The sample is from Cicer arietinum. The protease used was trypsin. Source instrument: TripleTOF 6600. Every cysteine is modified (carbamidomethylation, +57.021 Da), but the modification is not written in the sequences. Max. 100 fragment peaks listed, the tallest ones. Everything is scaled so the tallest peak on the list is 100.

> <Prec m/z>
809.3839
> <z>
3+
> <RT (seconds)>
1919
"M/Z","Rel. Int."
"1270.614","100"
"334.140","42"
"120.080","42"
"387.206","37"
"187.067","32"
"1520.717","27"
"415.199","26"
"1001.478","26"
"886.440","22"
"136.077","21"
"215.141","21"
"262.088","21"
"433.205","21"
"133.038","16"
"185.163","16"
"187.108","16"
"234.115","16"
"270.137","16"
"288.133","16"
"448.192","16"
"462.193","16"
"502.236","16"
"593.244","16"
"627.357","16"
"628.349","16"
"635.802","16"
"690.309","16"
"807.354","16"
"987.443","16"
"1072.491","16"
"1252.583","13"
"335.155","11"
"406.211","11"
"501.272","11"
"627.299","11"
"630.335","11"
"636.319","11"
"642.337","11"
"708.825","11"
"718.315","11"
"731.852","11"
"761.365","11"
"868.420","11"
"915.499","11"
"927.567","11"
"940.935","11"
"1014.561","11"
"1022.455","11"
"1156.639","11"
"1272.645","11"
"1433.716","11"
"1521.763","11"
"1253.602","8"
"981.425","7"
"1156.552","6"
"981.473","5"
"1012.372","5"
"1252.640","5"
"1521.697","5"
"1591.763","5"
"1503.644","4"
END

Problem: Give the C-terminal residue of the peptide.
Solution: Lysine, K.

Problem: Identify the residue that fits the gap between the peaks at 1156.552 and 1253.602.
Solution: Gap of 97.050 observed, consistent with residue mass 97.053 for proline (P).

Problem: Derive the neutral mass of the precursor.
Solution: Taking the proton mass 1.00728 off the m/z and then multiplying by 3 gives 2425.130 Da.

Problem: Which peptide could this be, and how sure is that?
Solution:
#1 EGFVLTCVSYPTADCVIETHK (confidence 99%)

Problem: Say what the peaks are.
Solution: 120.08: F immonium; 136.08: Y immonium; 187.11: int(VS); 215.14: int(LT); 262.09: int(TC); 334.14: b3; 415.20: b4-H2O; 433.21: b4; 502.24: int(CVIE); 627.30: y11-NH3²⁺; 627.36: y5; 635.80: y11²⁺; 708.83: y12-NH3²⁺; 868.42: y7-H2O; 886.44: y7; 940.94: y16²⁺; 1001.48: y8; 1072.49: y9; 1156.55: b10; 1252.58: y11-H2O; 1253.60: b11; 1270.61: y11; 1520.72: y13

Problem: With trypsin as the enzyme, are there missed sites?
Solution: No site was missed.

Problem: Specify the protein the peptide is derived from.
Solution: Ferredoxin (LOC101491063, A0A1S2YKW5), residues 130 to 150.

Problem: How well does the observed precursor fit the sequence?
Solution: The calculated m/z is 809.3837, so the error is +0.2 ppm.